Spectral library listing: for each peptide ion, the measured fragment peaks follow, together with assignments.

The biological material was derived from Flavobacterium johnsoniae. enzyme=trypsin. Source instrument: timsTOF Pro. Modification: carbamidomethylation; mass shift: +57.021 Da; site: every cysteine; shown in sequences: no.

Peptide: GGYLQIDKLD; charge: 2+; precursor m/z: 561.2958
(227.122,78),(261.126,62),(269.124,65),(278.111,137) b3,(347.173,55),
(357.218,86) y3-H2O,(357.694,77) y6-NH3^2,(361.146,72),(363.206,114) a4,(375.223,62) y3,
(384.158,77),(391.199,157) b4,(405.212,62) internal YLQ,(406.214,132),(419.190,61),
(424.736,126),(441.233,55),(442.302,55),(457.228,64),(470.296,64) internal IDKL,
(485.108,61),(490.253,390) y4,(492.253,68),(552.792,55) p-NH3^2,(573.337,57),
(581.330,101),(583.333,55),(603.335,1000) y5,(632.345,170) b6,(674.387,110),
(677.404,121),(713.383,116) y6-H2O,(714.366,298) y6-NH3,(719.445,55),(731.395,708) y6,
(748.377,81),(809.439,88),(844.477,351) y7,(875.458,81) b8,(960.548,55)
Conf.: near certain, 99%

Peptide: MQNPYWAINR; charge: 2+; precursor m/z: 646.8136
(243.106,61) internal QN,(260.106,143) b2,(289.160,50) y2,(323.136,39),(339.115,68),
(357.124,60) b3-NH3,(374.146,164) b3,(388.204,37),(402.244,45) y3,(421.187,49) internal YWA,
(460.244,97) y7^2,(473.289,185) y4,(475.302,44),(500.235,36),(517.266,50) y8^2,
(517.765,160),(556.215,35),(559.798,36),(581.298,49) y9^2,(629.295,43),
(634.264,44) b5,(637.857,41),(659.351,140),(659.366,268) y5,(779.417,64),
(795.352,54),(822.419,150) y6,(901.444,41),(906.492,39),(919.454,42),
(919.478,1000) y7,(920.453,47),(1033.524,692) y8,(1094.611,151),(1143.572,108),
(1144.557,85) y9-NH3,(1172.552,167),(1240.546,90),(1292.628,186) p,(1292.720,154)
Conf.: near certain, 99%

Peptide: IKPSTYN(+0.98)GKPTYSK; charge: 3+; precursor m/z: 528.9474
(350.139,49),(377.179,97),(384.220,52) internal GKPT,(421.206,78),(439.163,48),
(442.551,58),(448.732,65),(449.205,53) internal PSTY,(464.206,54),(479.911,69),
(491.255,68) y13^3,(492.224,62),(520.204,72),(523.235,117),(527.318,45) b5,
(530.759,83),(534.223,56),(540.902,54),(559.206,52),(564.226,55) internal PSTYN(+0.98),
(571.281,211) y10-H2O^2,(580.285,67) y10^2,(595.305,411) y5,(623.800,133) y11^2,(624.312,48),
(629.804,56),(648.342,47),(663.823,53),(672.234,54),(672.329,1000) y12^2,
(673.308,130),(731.331,46),(737.376,87),(749.346,218),(780.425,154) y7,
(833.387,48),(895.403,49),(895.451,342) y8,(1060.529,47),(1560.827,106)
Conf.: near certain, 99%